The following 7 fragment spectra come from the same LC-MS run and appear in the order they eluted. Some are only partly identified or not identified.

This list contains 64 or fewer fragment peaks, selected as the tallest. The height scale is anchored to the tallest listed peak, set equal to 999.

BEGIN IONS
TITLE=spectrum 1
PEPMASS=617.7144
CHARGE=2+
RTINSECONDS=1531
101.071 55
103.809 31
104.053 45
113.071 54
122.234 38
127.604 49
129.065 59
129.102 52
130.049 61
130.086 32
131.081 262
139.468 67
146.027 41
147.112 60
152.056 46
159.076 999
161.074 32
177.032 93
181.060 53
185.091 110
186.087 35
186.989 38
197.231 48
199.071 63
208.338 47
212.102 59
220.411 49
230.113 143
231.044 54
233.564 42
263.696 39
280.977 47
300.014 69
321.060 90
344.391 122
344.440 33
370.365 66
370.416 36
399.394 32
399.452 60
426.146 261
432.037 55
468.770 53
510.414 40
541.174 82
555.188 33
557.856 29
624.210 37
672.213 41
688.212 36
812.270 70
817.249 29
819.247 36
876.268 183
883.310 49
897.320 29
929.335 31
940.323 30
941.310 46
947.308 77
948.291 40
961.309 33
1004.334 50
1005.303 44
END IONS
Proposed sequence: TGAGMM[Oxidation]DC[Glutathione]K
Reliability: strong
Peak annotations: 104.053 imm M | 129.102 y1-18 | 130.086 y1-17 | 131.081 a2 | 147.112 y1 | 159.076 b2 | 186.087 int GAG | 212.102 b3-18 | 230.113 b3 | 555.188 y2 | 817.249 y4 | 941.310 y6-64 | 948.291 y5 | 1005.303 y6

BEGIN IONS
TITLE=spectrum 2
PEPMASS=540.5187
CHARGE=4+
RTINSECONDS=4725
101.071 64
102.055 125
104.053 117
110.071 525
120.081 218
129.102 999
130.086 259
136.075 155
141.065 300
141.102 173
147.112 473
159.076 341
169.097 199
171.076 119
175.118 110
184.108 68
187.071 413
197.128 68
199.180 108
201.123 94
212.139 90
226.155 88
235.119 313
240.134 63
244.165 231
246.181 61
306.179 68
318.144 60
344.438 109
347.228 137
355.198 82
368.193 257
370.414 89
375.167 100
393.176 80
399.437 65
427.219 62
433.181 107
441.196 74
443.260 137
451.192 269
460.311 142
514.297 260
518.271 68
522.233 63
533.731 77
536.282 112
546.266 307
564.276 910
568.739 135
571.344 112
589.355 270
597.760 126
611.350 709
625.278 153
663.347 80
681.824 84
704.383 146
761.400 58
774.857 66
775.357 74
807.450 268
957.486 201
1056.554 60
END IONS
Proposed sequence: GEILGGMAAVEQPEKPAAQPK with a calcium ion in place of two protons (+37.947 Da); the site is not settled
Reliability: weak
Peak annotations: 101.071 imm Q | 102.055 imm E | 104.053 imm M | 129.102 y1-18 | 130.086 y1-17 | 147.112 y1 | 159.076 a2 | 187.071 b2 | 226.155 y2-18 | 240.134 int PAA | 244.165 y2 | 306.179 y6^2+ | 355.198 y3-17 | 368.193 int PAAQ | 443.260 y4 | 514.297 y5 | 611.350 y6 | 774.857 b15^2+ | 775.357 b15^2+ isotope

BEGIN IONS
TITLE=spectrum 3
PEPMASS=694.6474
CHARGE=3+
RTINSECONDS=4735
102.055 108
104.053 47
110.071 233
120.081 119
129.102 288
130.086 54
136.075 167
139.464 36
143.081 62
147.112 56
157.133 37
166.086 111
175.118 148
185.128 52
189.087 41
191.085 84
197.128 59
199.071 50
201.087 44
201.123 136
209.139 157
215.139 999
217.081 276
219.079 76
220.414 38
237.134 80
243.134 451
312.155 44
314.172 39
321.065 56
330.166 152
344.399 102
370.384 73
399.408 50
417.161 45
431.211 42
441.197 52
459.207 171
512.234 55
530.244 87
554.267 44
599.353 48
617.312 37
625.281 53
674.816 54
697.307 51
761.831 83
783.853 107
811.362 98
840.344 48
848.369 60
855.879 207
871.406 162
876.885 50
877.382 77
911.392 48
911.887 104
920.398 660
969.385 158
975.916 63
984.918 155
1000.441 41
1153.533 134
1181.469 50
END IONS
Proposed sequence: IESMVANRPDWC[Glutathione]ISR
Reliability: strong
Peak annotations: 102.055 imm E | 104.053 imm M | 175.118 y1 | 189.087 int ES-28 | 191.085 int SM-28 | 199.071 int ES-18 | 201.123 int IS | 215.139 a2 | 217.081 int ES | 219.079 int SM | 243.134 b2 | 312.155 b3-18 | 330.166 b3 | 761.831 y10^2+ | 811.362 y11^2+ | 876.885 y12^2+ | 877.382 y12^2+ isotope | 911.392 y13-18^2+ | 911.887 y13-17^2+ | 920.398 y13^2+ | 969.385 y5 | 975.916 y14-18^2+ | 984.918 y14^2+ | 1181.469 y7

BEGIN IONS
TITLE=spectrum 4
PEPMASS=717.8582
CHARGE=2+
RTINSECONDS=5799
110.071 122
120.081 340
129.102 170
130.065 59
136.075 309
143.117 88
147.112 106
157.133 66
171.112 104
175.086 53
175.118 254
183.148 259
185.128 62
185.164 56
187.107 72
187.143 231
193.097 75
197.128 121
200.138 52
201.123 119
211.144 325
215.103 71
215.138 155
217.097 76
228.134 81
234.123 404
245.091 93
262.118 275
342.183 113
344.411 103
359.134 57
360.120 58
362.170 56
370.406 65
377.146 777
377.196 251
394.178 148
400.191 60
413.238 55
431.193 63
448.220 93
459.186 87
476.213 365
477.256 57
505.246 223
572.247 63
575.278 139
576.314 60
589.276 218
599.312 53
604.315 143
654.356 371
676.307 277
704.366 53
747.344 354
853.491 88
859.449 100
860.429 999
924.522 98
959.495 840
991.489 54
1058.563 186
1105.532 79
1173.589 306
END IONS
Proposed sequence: NFDVVIASPDAMR
Reliability: very strong
Peak annotations: 120.081 imm F | 157.133 int IA-28 | 175.118 y1 | 185.128 int IA | 187.107 int DV-28 | 215.103 int DV | 234.123 a2 | 245.091 b2-17 | 262.118 b2 | 359.134 b3-18 | 360.120 b3-17 | 362.170 int FDV | 377.146 b3 | 377.196 y3 | 448.220 a4 | 459.186 b4-17 | 476.213 b4 | 572.247 y5-17 | 575.278 b5 | 589.276 y5 | 676.307 y6 | 747.344 y7 | 860.429 y8 | 959.495 y9 | 1058.563 y10 | 1173.589 y11

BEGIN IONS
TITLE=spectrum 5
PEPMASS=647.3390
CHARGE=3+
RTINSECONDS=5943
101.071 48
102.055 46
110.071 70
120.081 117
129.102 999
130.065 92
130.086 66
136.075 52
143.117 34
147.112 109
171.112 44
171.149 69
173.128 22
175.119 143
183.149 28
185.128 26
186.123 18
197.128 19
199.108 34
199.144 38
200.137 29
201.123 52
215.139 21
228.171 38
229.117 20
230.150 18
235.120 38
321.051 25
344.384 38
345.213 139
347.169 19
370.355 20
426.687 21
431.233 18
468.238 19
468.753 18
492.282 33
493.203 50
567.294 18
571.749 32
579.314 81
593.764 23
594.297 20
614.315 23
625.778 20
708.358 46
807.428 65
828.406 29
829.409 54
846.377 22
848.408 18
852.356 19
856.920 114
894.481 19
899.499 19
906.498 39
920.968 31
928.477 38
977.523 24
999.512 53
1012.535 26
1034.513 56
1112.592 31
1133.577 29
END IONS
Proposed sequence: unknown

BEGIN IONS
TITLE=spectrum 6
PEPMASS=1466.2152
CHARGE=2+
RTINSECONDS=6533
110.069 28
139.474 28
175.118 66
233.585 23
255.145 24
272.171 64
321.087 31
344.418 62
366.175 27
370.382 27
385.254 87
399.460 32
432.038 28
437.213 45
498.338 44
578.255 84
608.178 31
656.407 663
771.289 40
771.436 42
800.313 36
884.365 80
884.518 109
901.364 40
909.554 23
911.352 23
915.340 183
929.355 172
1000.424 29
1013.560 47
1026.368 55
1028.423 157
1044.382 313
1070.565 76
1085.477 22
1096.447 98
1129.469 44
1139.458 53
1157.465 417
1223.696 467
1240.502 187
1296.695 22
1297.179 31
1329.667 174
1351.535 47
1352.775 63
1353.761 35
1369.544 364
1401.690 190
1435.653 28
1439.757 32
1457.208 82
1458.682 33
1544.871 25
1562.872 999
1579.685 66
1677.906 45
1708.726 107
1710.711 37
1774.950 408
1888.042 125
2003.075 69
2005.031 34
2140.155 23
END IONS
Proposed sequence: AQC[Glutathione]LAHDLPDPLEPLEIDGTLLPR
Reliability: moderate
Peak annotations: 110.069 imm H | 175.118 y1 | 255.145 y2-17 | 272.171 y2 | 366.175 int HDL | 385.254 y3 | 437.213 int LAHD | 498.338 y4 | 608.178 b3 | 656.407 y6 | 771.436 y7 | 884.518 y8 | 901.364 a6 | 911.352 b6-18 | 929.355 b6 | 1013.560 y9 | 1026.368 b7-18 | 1044.382 b7 | 1070.565 y19^2+ | 1129.469 a8 | 1139.458 b8-18 | 1157.465 b8 | 1223.696 y11 | 1351.535 b10-18 | 1369.544 b10 | 1457.208 precursor-18^2+ | 1544.871 y14-18 | 1562.872 y14 | 1579.685 b12 | 1677.906 y15 | 1708.726 b13 | 1774.950 y16 | 1888.042 y17 | 2003.075 y18

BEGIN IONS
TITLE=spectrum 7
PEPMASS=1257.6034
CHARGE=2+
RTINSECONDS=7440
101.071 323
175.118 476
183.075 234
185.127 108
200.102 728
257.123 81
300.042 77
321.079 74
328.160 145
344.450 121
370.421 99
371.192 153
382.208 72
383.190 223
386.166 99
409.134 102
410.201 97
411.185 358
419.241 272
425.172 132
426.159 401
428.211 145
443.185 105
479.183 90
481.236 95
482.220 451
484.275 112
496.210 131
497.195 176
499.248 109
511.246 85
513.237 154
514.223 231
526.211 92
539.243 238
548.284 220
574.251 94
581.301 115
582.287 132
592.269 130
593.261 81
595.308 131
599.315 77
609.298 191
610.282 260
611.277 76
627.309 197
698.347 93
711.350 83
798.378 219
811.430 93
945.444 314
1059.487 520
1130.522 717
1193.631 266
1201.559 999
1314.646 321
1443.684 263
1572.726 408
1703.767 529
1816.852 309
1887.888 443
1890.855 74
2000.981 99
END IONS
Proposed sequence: AQQN[Deamidated]AIALMEEIAANFSYEMIR
Reliability: very strong
Peak annotations: 101.071 imm Q | 175.118 y1 | 183.075 b2-17 | 185.127 int AI | 200.102 b2 | 257.123 int QQ | 328.160 b3 | 371.192 int N[Deamidated]AIA | 419.241 y3 | 425.172 b4-18 | 426.159 b4-17 | 428.211 int QN[Deamidated]AI | 443.185 b4 | 496.210 b5-18 | 497.195 b5-17 | 514.223 b5 | 548.284 y4 | 599.315 a6 | 609.298 b6-18 | 610.282 b6-17 | 627.309 b6 | 698.347 b7 | 711.350 y5 | 798.378 y6 | 811.430 b8 | 945.444 y7 | 1059.487 y8 | 1130.522 y9 | 1201.559 y10 | 1314.646 y11 | 1443.684 y12 | 1572.726 y13 | 1703.767 y14 | 1816.852 y15 | 1887.888 y16 | 2000.981 y17

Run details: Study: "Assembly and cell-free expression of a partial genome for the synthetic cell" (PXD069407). Recorded for this sample: material: cell-free expression reaction (PURE system); time: 16 h at 37 °C; extract: tryptic digest. Cleaved with trypsin. Source instrument: Q Exactive.